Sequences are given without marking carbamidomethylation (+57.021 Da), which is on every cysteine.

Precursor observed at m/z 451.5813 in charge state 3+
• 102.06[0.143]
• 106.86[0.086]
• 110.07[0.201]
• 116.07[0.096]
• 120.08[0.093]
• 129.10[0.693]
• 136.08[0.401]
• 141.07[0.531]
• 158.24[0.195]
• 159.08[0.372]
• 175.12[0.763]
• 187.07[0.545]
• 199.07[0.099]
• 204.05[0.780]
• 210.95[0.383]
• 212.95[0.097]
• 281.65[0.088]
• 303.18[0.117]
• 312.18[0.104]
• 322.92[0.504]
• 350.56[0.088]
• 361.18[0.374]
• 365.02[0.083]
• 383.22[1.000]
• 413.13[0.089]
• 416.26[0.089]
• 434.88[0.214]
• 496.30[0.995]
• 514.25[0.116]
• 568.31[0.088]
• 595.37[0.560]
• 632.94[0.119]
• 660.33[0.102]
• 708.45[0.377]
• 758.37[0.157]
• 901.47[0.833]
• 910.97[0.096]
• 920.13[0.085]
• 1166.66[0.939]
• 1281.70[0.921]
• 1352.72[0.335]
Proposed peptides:
1. ADSNEKIVIAHR (99%)
Modifications: none
Calculated mass: 1351.7208 Da
Error: +0.9 ppm
Share of listed intensity explained: 51%
Bonds covered: 8 of 11
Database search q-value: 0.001
Protein: Glycerophosphodiester phosphodiesterase, periplasmic (glpQ, P09394)
Assigned peaks: immonium E = 102.06, immonium H = 110.07, a2 = 159.08, y1 = 175.12, b2 = 187.07, y2 = 312.18, y3 = 383.22, y4 = 496.30, y5 = 595.37, y6 = 708.45, b7 = 758.37, y10 = 1166.66, y11 = 1281.70

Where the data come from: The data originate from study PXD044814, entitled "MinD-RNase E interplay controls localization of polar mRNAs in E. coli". The sample analysed here came from Escherichia coli. The sample: strain: chi1488 (minicell-producing); material: minicells (cell poles); extract: anti-GFP pull-down of MS2-GFP-bound RNA, on-bead tryptic digest. For digestion, trypsin was used. Instrument = Q Exactive Plus. Fragment peaks have been charge-reduced to 1+ wherever their charge could be determined.